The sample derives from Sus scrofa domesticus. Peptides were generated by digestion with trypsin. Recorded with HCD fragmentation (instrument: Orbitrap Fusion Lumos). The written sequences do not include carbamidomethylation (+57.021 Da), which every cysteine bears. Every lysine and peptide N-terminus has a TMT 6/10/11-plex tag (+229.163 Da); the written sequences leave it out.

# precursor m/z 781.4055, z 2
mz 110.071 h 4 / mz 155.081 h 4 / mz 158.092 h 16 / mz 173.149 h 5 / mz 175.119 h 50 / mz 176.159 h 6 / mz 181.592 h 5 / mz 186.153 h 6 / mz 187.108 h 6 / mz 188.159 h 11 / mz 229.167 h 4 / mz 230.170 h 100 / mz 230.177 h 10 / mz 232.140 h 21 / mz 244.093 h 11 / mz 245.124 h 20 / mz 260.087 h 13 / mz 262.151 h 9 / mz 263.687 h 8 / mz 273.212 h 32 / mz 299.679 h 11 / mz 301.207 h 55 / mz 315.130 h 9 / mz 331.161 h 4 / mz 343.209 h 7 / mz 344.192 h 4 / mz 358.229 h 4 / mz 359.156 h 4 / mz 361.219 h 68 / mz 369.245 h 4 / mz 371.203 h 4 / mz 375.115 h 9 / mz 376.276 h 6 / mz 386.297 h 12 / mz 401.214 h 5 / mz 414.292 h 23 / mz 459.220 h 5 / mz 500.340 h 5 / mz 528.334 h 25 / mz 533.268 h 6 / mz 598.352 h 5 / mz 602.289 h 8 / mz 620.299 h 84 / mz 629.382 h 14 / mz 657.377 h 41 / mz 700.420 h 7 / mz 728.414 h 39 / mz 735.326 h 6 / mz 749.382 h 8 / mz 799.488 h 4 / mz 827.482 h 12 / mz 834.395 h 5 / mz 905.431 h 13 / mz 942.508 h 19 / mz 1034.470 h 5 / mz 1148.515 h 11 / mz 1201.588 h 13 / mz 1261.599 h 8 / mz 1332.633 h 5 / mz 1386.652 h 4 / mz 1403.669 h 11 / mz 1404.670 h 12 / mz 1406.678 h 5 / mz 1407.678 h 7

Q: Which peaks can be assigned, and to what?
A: 175.12 (y1), 262.15 (y2), 361.22 (y3), 533.27 (y5), 620.30 (y6), 735.33 (y7), 834.40 (y8), 905.43 (y9), 1034.47 (y10), 1148.52 (y11), 1261.60 (y12), 301.21 (b1), 414.29 (b2), 528.33 (b3), 657.38 (b4), 728.41 (b5), 827.48 (b6), 942.51 (b7), 1201.59 (b10), 158.09 (y1-NH3), 245.12 (y2-NH3), 343.21 (y3-H2O), 344.19 (y3-NH3), 459.22 (y4-NH3), 602.29 (y6-H2O), 273.21 (a1), 386.30 (a2), 500.34 (a3), 629.38 (a4), 700.42 (a5), 799.49 (a6), 187.11 (int. VS), 244.09 (int. NE), 260.09 (int. DSG), 315.13 (int. NEA), 359.16 (int. VDSG), 375.12 (int. DSGD), 230.17 (intact tag)

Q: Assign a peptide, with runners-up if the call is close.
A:
1. AINEAVDSGDVSR (0.99)